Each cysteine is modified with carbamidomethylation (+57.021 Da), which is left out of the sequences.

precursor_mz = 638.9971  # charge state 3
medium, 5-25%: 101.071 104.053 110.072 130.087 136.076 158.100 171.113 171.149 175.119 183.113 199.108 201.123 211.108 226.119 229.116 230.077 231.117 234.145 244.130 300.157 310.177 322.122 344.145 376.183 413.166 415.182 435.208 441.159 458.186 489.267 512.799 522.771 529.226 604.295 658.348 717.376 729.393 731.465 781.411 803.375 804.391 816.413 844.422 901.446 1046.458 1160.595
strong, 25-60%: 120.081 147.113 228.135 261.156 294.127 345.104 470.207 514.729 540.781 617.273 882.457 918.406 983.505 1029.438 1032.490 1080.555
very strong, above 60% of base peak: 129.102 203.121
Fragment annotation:
| m/z | ion |
|---|---|
| 147.113 | y1 +K |
| 261.156 | y2 +N |
| 376.183 | y3 +D |
| 489.267 | y4 +L |
| 604.295 | y5 +D |
| 717.376 | y6 +L |
| 1032.490 | y9 +NNS |
| 1160.595 | y10 +K |
| 729.393 | y13 2+ +LAL |
| 844.422 | y15 2+ +DD |
| 901.446 | y16 2+ +N |
| 228.135 | b2 +IN |
| 458.186 | b4 +DD |
| 129.102 | y1-H2O |
| 130.087 | y1-NH3 |
| 244.130 | y2-NH3 |
| 211.108 | b2-NH3 |
| 441.159 | b4-NH3 |
| 300.157 | internal DLA |
| 344.145 | internal DDL |
| 345.104 | internal NDD |
| 415.182 | internal DDLA |
Likeliest peptide: INDDLALKNNSLDLDNK (confidence 99%)
Modified residues: none; Formula: C80H135N23O31; Calculated mass: 1913.9694 Da; Matched intensity: 36%; Bonds covered: 11 of 16; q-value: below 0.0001; Source protein: Tektin (DPMN_082894, A0A9D3Y8C2); Position in protein: 372-388; Measured neutral mass: 1913.969 Da; Order not shown by the fragments: L5-L7, N9-S11

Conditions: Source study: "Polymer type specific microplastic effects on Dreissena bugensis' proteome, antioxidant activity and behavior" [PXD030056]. Source organism: Dreissena rostriformis bugensis. Conditions of this sample: material: digestive gland. Proteolysis: trypsin. Note that the instrument was Q Exactive HF-X.